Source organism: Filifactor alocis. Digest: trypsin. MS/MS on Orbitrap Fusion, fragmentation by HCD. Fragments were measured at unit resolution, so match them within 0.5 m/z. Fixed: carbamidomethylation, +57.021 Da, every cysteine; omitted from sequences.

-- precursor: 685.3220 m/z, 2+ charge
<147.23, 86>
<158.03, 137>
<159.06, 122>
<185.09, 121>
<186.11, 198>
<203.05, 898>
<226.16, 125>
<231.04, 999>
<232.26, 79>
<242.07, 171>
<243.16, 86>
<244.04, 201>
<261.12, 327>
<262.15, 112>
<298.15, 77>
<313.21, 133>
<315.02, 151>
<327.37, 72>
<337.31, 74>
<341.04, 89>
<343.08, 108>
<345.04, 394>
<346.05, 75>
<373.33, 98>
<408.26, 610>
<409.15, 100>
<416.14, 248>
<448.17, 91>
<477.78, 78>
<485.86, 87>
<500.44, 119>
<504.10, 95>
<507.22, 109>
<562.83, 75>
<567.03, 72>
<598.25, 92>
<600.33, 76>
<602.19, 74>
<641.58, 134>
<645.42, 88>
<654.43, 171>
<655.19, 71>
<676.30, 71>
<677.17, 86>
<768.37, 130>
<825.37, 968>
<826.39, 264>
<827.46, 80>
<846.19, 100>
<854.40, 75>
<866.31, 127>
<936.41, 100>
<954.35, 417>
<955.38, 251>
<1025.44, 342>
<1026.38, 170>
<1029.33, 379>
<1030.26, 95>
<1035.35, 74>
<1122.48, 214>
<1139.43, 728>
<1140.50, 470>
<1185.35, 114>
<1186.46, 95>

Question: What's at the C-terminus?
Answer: The residue is lysine (K).

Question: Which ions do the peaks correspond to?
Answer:
* 203.05 = a2
* 231.04 = b2
* 244.04 = y2-NH3
* 261.12 = y2
* 345.04 = b3
* 408.26 = y3
* 409.15 = y3 isotope
* 416.14 = b4
* 477.78 = y8++
* 507.22 = y4
* 602.19 = b6
* 654.43 = y5
* 676.30 = p-H2O++
* 768.37 = y6
* 825.37 = y7
* 826.39 = y7 isotope
* 846.19 = b8-NH3
* 936.41 = y8-H2O
* 954.35 = y8
* 955.38 = y8 isotope
* 1025.44 = y9
* 1026.38 = y9 isotope
* 1122.48 = y10-NH3
* 1139.43 = y10
* 1140.50 = y10 isotope

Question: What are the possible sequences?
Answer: TENAEGNFVFNK 99%

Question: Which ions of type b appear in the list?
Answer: b2, b3, b4 and b6.

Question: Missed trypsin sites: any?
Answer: No missed cleavages.

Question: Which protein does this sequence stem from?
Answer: LPXTG-motif cell wall anchor domain protein (HMPREF0389_01424, D6GTI6), residues 381 to 392.